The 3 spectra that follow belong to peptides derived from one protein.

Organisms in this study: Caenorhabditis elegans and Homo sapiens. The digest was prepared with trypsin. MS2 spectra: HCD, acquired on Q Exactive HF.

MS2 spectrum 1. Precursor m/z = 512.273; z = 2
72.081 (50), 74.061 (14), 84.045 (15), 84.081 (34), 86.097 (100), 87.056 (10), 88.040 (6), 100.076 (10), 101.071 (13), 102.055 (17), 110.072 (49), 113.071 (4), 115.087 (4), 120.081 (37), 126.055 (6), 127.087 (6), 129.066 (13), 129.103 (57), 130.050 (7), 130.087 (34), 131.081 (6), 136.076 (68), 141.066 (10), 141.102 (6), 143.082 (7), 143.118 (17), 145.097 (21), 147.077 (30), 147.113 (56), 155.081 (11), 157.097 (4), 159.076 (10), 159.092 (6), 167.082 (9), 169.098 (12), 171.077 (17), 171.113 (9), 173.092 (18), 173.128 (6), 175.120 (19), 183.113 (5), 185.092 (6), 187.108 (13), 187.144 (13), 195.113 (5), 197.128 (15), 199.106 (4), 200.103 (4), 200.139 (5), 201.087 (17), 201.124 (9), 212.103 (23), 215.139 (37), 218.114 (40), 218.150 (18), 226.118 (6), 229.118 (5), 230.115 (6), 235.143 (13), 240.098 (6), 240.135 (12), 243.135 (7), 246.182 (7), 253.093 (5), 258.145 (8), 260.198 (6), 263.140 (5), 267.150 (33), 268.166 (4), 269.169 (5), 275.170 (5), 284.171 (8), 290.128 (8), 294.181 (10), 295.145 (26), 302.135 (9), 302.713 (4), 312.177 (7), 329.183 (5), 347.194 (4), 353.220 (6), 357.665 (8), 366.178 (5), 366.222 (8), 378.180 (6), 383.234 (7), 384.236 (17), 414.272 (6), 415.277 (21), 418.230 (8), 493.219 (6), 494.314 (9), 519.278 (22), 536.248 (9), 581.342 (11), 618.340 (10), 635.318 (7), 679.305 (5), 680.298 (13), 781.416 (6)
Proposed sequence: ELYVTAEAK - secure, 99%
Fragment annotation: 86.097: Imm-L/I, 136.076: Imm-Y, 129.103: y1-H2O, 147.113: y1, 72.081: Imm-V, 215.139: a2, 84.081: Imm-K-NH3, 130.087: y1-NH3, 519.278: y5, 218.150: y2, 102.055: a1, 84.045: Imm-E-H2O, 74.061: Imm-T, 618.340: y6, 201.124: y2-NH3, 302.135: internal-TAE, 418.230: y4, 243.135: b2, 781.416: y7, 200.139: y2-H2O, 329.183: y3-H2O, 347.194: y3

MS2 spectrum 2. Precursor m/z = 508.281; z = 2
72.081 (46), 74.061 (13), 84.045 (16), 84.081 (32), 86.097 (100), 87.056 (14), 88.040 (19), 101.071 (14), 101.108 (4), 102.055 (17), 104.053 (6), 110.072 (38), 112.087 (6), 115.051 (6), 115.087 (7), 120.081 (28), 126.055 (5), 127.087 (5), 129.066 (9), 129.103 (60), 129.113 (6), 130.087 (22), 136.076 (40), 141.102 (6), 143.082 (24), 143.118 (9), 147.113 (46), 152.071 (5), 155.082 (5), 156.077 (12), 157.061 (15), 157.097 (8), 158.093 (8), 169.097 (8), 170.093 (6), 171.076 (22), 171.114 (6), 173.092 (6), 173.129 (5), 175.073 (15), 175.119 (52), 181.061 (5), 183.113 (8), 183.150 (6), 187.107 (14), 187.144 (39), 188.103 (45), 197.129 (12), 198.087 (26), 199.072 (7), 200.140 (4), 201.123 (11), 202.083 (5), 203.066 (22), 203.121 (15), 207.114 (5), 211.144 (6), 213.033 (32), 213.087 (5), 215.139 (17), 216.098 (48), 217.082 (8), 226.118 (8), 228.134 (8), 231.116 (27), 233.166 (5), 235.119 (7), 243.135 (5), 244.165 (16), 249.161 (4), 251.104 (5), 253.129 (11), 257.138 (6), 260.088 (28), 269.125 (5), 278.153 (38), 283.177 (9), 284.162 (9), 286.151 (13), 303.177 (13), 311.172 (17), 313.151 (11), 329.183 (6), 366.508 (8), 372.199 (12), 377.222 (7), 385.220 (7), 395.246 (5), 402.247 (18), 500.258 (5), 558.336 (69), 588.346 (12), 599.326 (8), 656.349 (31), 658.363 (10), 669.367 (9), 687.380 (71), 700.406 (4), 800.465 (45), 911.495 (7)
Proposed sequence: NTLEGVVQR - secure, 99%
Fragment annotation: 86.097: Imm-L/I, 687.380: y6, 558.336: y5, 175.119: y1, 216.098: b2, 72.081: Imm-V, 800.465: y7, 188.103: a2, 198.087: b2-H2O, 402.247: y3, 102.055: Imm-E, 311.172: b3-H2O, 84.045: Imm-E-H2O, 101.071: Imm-Q, 87.056: a1, 303.177: y2, 74.061: Imm-T, 286.151: y2-NH3, 669.367: y6-H2O, 158.093: y1-NH3, 199.072: b2-NH3, 385.220: y3-NH3, 112.087: Imm-R-NH3, 329.183: b3, 129.113: Imm-R

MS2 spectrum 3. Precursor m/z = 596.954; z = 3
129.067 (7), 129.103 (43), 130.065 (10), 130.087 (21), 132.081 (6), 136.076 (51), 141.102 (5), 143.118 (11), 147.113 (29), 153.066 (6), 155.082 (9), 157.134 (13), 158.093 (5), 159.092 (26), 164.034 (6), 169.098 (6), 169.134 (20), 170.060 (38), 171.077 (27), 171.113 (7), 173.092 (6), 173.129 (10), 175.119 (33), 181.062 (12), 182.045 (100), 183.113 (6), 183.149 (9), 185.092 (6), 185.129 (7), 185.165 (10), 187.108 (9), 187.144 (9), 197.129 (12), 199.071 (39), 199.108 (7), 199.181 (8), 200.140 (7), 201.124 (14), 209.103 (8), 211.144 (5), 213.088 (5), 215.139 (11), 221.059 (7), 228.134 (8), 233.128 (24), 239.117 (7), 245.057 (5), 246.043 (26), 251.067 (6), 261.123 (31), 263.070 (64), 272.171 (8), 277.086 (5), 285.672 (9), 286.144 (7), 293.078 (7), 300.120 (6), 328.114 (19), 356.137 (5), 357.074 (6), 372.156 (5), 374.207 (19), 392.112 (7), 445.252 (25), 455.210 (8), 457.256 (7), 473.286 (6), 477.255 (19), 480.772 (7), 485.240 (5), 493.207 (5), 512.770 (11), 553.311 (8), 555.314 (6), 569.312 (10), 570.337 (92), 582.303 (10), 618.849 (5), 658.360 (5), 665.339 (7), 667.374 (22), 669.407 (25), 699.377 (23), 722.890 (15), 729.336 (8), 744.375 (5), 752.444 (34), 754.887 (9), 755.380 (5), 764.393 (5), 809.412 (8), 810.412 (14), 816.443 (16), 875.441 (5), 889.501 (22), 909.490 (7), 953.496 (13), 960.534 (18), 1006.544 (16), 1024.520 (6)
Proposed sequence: DM[+15.9949]EPYLAHM[+15.9949]VPGLQR - secure, 99%
Fragment annotation: 570.337: y5, 263.070: b2, 136.076: Imm-Y, 199.071: b2-CH4SO, 752.444: y7-CH4SO, 175.119: y1, 669.407: y6, 445.252: y8-CH4SO^2, 699.377: y12^2, 889.501: y8-CH4SO, 667.374: y12-CH4SO^2, 374.207: internal-PYL, 477.255: y8^2, 328.114: b3-CH4SO, 960.534: y9-CH4SO, 816.443: y7, 953.496: y8, 512.770: y9^2, 582.303: internal-PYLAH, 569.312: y10^2, 754.887: y13-H2O^2, 285.672: y5^2, 455.210: internal-AHM[+15.9949]V, 553.311: y5-NH3, 729.336: internal-PYLAHM[+15.9949], 392.112: b3, 480.772: y9-CH4SO^2, 473.286: y4, 1024.520: y9, 755.380: y13-NH3^2, 356.137: internal-AHM[+15.9949], 245.057: b2-H2O, 158.093: y1-NH3

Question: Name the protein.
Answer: TOG domain-containing protein (gcn-1, B3CJ34, Caenorhabditis elegans).